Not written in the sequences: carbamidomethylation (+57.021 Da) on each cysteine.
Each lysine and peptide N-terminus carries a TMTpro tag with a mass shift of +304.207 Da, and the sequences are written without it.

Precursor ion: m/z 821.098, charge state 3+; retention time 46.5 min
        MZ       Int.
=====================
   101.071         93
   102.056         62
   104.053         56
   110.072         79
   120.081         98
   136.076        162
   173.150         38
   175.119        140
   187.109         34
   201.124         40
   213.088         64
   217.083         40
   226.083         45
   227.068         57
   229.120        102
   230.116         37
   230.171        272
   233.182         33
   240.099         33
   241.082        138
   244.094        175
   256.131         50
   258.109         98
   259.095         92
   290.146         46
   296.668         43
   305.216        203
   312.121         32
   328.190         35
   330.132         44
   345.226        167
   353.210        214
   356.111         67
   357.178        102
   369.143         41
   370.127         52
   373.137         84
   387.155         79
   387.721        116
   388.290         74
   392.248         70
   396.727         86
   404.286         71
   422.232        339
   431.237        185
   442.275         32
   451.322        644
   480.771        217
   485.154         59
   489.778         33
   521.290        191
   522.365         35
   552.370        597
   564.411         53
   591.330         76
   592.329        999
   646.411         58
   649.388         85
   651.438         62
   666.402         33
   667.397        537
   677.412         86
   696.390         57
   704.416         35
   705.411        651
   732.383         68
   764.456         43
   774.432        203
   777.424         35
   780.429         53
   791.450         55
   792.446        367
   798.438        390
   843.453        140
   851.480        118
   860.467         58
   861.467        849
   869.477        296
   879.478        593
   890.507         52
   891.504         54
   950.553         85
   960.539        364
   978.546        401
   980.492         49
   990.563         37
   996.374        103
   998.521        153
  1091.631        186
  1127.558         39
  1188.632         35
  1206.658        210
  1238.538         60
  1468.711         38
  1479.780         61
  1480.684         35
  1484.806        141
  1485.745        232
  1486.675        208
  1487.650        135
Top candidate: SEALSSVLDQEEAMDTK
Est. probability: 0.99
Modified residues: only the fixed ones; Chemical formula: C91[13C]14H175N21[15N]4O39S; Theoretical neutral mass: 2460.2551 Da; Explained intensity: 66%; Bond coverage: 16 of 16; Precursor neutral mass: 2460.272 Da; Order taken from the database: none
Fragment ions: y1 at 451.322 | y2 at 552.370 | y3 at 667.397 | y4 at 798.438 | y5 at 869.477 | y6 at 998.521 | y7 at 1127.558 | b1 at 392.248 | b2 at 521.290 | b3 at 592.329 | b4 at 705.411 | b5 at 792.446 | b6 at 879.478 | b7 at 978.546 | b8 at 1091.631 | b9 at 1206.658 | y3-18 at 649.388 | y4-18 at 780.429 | b5-18 at 774.432 | b6-18 at 861.467 | b7-18 at 960.539 | a5 at 764.456 | a6 at 851.480 | a7 at 950.553 | internal SV at 187.109 | internal LS at 201.124 | internal DT at 217.083 | internal LD at 229.120 | internal QE-28 at 230.116 | internal QE-18 at 240.099 | internal EE-18 at 241.082 | internal DQ at 244.094 | internal QE at 258.109 | internal EE at 259.095 | internal EEA-18 at 312.121 | internal VLD at 328.190 | internal EEA at 330.132 | internal LDQ at 357.178 | internal QEE-18 at 369.143 | internal DQE at 373.137 | internal QEE at 387.155 | immonium Q at 101.071 | immonium E at 102.056 | immonium M at 104.053 | cleaved tag at 305.216

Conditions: Species of origin: Mus musculus. Conditions of this sample: material: medial prefrontal cortex. The protease used was trypsin. Acquisition instrument: Orbitrap Fusion Lumos.